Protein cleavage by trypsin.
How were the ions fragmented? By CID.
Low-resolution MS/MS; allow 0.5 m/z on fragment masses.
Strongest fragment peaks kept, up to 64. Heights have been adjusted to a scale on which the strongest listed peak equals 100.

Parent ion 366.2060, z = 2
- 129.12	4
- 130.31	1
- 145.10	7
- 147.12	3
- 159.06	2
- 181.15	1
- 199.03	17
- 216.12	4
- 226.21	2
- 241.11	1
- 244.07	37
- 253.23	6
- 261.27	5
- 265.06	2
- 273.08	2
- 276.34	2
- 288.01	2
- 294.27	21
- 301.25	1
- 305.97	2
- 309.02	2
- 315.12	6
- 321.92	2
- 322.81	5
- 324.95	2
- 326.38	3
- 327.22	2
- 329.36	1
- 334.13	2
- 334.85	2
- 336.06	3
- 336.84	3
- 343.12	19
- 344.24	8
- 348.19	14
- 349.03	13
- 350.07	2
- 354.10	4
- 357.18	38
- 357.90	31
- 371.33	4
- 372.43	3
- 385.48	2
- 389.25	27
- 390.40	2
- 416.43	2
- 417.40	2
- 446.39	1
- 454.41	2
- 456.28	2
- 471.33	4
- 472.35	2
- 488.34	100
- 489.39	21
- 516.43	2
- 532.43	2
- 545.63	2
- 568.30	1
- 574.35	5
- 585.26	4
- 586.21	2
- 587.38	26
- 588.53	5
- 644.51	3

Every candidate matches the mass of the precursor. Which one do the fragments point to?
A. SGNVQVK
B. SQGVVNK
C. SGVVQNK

Best fit: C
b and y ions matched to peaks: 8 for A, 10 for B and 13 for C.

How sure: 99%
Ion assignments:
y4 488.34
prec-H2O++ 357.18
b3 244.07
y3 389.25
y5 587.38
y5++ 294.27
y4 M+1 489.39
b4 343.12
b2 145.10
y5 M+1 588.53
y2 261.27
a3 216.12
b6 585.26
y1-H2O 129.12
y3-H2O 371.33
y1 147.12
b3-H2O 226.21
y3 M+1 390.40